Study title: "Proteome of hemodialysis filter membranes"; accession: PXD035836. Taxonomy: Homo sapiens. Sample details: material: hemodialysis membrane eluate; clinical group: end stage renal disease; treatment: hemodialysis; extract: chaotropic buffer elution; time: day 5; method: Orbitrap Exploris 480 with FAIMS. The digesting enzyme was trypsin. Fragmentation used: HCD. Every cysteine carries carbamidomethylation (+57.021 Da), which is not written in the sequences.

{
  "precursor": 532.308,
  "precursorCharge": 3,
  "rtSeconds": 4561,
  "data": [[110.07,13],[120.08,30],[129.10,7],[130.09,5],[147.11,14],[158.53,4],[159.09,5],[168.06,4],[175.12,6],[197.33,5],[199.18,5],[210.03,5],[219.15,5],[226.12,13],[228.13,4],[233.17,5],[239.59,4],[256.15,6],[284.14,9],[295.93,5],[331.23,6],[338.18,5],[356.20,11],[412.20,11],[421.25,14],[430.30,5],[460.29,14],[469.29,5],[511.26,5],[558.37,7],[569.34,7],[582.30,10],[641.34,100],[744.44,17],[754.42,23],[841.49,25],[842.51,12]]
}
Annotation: y_1 at 147.11; y_3 at 331.23; y_4 at 430.30; y_5 at 558.37; y_6 at 744.44; y_7 at 841.49; y_7++ at 421.25; b_3 at 356.20; b_4 at 469.29; b_6 at 641.34; b_7 at 754.42; y_1-H2O at 129.10; y_1-NH3 at 130.09; internal-QV at 228.13; internal-PW-CO at 256.15; internal-PW at 284.14; internal-PWQ at 412.20; internal-PWQV at 511.26; internal-PWQVA at 582.30; immonium W at 159.09
Proposed peptide: RAQLGDLPWQVAIK
ID confidence: very high
Next best: none in contention
Molecular formula: C73H119N21O19; Matched intensity: 67%; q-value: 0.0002; Source protein: Complement factor I (CFI, P05156); Protein positions: 345-358; Taxon: Homo sapiens; Measured neutral mass: 1593.902 Da